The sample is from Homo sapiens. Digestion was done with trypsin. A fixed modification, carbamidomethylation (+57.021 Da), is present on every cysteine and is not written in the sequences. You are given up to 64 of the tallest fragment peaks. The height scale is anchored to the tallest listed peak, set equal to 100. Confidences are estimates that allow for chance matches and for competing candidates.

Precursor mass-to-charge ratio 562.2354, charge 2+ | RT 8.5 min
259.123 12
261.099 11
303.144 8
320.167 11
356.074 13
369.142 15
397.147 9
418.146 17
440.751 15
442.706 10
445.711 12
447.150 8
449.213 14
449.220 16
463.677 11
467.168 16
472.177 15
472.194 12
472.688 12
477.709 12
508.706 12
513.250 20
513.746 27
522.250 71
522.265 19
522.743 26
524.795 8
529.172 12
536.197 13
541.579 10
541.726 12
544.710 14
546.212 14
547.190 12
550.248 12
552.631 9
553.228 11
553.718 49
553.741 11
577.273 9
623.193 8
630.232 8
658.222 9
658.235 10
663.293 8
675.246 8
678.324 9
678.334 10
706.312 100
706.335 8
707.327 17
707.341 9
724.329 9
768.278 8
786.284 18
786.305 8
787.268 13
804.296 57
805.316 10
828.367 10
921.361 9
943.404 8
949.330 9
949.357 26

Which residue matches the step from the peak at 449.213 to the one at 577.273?
The step is 128.060; glutamine (Q) has residue mass 128.059 and matches it.

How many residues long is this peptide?
The peptide is 7 residues long.

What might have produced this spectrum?
YREQEY(ph)R
Posterior probability: 99%

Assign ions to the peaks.
303.14 (b2-NH3); 320.17 (b2); 418.15 (y2); 449.21 (b3); 472.19 (y6-NH3^2+); 513.25 (parent-H3PO4^2+); 529.17 (y3-H2O); 547.19 (y3); 553.23 (parent-H2O^2+); 553.72 (parent-NH3^2+); 577.27 (b4); 658.22 (y4-NH3); 675.25 (y4); 706.31 (b5); 786.28 (y5-H2O); 787.27 (y5-NH3); 804.30 (y5); 949.36 (b6)

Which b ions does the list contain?
b2, b3, b4, b5 and b6.